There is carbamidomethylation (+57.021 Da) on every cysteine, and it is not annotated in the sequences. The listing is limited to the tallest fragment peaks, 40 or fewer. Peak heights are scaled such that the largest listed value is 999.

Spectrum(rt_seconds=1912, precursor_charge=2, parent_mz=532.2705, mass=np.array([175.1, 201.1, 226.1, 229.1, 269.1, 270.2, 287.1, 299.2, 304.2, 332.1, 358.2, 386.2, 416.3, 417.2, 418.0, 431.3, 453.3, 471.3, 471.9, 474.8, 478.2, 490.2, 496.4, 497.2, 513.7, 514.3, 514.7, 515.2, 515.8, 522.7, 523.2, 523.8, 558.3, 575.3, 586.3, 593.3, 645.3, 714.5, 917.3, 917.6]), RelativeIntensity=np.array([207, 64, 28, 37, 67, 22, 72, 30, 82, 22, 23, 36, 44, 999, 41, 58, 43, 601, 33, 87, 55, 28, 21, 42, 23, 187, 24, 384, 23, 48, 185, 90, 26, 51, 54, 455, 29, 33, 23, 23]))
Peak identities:
- y4, 471.3
- y5 +D, 586.3
- y6 +K, 714.5
- y7++ +F, 431.3
- y8++ +S, 474.8
- b4, 478.2
- b5 +D, 593.3
- b8 +PNL, 917.3
- y4-H2O, 453.3
- b3-H2O, 332.1
- b5-H2O, 575.3
- a2, 175.1
- parent-H2O++, 523.2
Best candidate: DSFKDPNLK 0.99
Calculated mass: 1062.5346 Da
Precursor error: -7.6 ppm
Species: Prymnesium parvum
Precursor neutral mass: 1062.526 Da

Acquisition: This sample is of Prymnesium parvum origin. Sample details: strain: 12B1; material: lyophilized cell pellet; extract: tryptic peptides (urea/SDS lysate). Cleavage enzyme: trypsin. The instrument was Orbitrap Fusion, and the fragmentation method was CID. Fragments were measured at unit resolution, so match them within 0.5 m/z.